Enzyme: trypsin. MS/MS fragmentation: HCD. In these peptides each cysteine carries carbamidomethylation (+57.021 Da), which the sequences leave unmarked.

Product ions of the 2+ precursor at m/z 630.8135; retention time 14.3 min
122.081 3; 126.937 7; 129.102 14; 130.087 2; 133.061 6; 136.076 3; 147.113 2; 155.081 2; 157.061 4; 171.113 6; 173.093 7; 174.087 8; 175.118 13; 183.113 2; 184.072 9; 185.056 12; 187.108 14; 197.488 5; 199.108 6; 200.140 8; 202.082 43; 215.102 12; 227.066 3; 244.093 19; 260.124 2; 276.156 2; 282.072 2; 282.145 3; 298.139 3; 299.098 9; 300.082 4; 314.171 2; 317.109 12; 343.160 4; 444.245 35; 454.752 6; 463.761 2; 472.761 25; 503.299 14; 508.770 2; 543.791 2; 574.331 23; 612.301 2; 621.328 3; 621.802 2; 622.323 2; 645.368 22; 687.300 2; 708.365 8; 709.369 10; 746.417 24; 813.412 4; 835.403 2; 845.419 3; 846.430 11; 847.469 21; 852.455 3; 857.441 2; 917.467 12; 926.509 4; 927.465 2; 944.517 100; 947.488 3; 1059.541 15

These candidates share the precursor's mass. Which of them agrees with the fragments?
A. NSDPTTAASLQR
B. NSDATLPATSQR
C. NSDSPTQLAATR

Best fit: A

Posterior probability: 99%
Interpreted peaks: 155.081 = internal TA-H2O | 171.113 = internal PT-CO | 173.093 = internal TA | 174.087 = a2 | 175.118 = y1 | 184.072 = b2-H2O | 185.056 = b2-NH3 | 199.108 = internal PT | 202.082 = b2 | 299.098 = b3-H2O | 300.082 = b3-NH3 | 317.109 = b3 | 463.761 = y9-H2O(2+) | 472.761 = y9(2+) | 503.299 = y4 | 574.331 = y5 | 621.802 = p-H2O(2+) | 645.368 = y6 | 687.300 = b7 | 746.417 = y7 | 847.469 = y8 | 926.509 = y9-H2O | 944.517 = y9 | 1059.541 = y10